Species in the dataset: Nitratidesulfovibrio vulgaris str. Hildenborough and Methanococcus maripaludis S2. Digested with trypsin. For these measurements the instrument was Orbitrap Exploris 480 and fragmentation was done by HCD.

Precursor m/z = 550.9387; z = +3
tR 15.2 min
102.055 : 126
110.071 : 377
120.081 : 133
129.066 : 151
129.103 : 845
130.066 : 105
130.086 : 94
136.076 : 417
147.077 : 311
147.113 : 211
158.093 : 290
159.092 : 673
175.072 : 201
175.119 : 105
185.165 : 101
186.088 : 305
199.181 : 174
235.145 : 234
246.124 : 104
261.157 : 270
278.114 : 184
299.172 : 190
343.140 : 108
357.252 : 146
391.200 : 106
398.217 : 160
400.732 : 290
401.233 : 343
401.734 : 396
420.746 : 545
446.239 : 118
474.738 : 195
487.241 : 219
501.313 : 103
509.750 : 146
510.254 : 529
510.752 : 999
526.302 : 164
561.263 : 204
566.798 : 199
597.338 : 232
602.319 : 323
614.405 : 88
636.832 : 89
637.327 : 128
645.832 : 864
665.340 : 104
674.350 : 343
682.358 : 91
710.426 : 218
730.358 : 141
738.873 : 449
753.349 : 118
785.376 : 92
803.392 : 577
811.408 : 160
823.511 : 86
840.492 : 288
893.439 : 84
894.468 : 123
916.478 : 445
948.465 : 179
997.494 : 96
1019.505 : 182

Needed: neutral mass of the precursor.
By the relation M = (m/z − 1.00728) × 3, M is 1649.794 Da.

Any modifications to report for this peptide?
No, none.

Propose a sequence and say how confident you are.
SSWSAIAHENAVHNK
Probability correct: 99%

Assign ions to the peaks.
102.055 -> immonium E, 110.071 -> immonium H, 129.103 -> y1-H2O+, 130.086 -> y1-NH3+, 147.077 -> a2+, 147.113 -> y1+, 159.092 -> immonium W, 175.072 -> b2+, 261.157 -> y2+, 343.140 -> b3-H2O+, 398.217 -> y3+, 474.738 -> y8++, 510.254 -> y9++, 566.798 -> y10++, 602.319 -> y11++, 636.832 -> y12-H2O++, 645.832 -> y12++, 665.340 -> y6-NH3+, 682.358 -> y6+, 730.358 -> y13-NH3++, 738.873 -> y13++, 811.408 -> y7+, 948.465 -> y8+, 1019.505 -> y9+

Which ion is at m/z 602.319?
m/z 602.319 is due to y11++, that is, the last 11 residues (AIAHENAVHNK), charge 2+.

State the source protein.
Acetyl-CoA C-acetyltransferase (MMP1212, Q6LXY2, Methanococcus maripaludis), residues 164 to 178.

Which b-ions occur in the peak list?
b2.